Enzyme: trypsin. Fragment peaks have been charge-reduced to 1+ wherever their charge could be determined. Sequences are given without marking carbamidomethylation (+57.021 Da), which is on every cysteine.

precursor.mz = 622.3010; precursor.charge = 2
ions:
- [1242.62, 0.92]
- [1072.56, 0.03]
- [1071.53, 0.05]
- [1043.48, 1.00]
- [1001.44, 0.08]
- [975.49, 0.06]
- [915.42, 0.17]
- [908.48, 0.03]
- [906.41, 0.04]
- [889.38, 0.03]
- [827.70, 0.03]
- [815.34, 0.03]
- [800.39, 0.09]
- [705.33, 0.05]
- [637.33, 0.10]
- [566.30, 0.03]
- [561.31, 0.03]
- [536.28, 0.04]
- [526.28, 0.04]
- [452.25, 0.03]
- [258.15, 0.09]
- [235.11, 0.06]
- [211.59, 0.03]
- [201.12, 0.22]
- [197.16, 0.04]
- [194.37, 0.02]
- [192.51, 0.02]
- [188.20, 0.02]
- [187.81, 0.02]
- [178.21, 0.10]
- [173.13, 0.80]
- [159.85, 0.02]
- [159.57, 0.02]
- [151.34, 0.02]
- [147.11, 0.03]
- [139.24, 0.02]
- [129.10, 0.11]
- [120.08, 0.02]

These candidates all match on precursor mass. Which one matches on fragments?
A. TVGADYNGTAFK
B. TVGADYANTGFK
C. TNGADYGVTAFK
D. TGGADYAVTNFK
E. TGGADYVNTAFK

Candidate B: TVGADYANTGFK.

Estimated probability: 0.99
Peak identities:
y1 147.11
y4 452.25
y5 566.30
y6 637.33
y7 800.39
y8 915.42
y10 1043.48
b2 201.12
b3 258.15
y1-H2O 129.10
a2 173.13
int(YA) 235.11
immonium F 120.08